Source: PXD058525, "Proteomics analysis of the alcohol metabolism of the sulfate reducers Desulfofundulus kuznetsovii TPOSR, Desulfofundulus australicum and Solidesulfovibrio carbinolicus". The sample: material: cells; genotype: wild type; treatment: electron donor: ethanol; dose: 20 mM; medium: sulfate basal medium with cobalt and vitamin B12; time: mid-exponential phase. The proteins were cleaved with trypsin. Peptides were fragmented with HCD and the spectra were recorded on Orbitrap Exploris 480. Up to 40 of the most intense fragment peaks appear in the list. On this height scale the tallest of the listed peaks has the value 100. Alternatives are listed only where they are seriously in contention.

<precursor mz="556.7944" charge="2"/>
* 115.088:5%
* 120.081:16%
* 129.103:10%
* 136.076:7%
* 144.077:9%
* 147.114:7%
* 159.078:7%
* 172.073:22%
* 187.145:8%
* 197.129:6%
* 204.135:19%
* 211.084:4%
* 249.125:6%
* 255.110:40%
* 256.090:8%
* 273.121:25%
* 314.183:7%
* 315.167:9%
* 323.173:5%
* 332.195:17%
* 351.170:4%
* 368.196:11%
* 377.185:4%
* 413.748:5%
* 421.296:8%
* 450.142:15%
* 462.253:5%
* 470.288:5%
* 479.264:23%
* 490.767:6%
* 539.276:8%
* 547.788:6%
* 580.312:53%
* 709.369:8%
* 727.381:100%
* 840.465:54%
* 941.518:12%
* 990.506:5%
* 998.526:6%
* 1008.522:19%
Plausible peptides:
1. NGTLFTFQGK 99%
Precursor error: +7.2 ppm
Neutral mass: 1111.574 Da
Peak labels: {"120.081": "immonium F", "129.103": "y(1)-H2O", "144.077": "a(2)", "147.114": "y(1)", "159.078": "internal GT", "172.073": "b(2)", "204.135": "y(2)", "249.125": "internal FT", "255.110": "b(3)-H2O", "273.121": "b(3)", "314.183": "y(3)-H2O", "315.167": "y(3)-NH3", "332.195": "y(3)", "368.196": "b(4)-H2O", "377.185": "internal TFQ", "462.253": "y(8)-H2O^2", "479.264": "y(4)", "490.767": "y(9)-H2O^2", "547.788": "precursor-H2O^2", "580.312": "y(5)", "709.369": "y(6)-H2O", "727.381": "y(6)", "840.465": "y(7)", "941.518": "y(8)", "998.526": "y(9)"}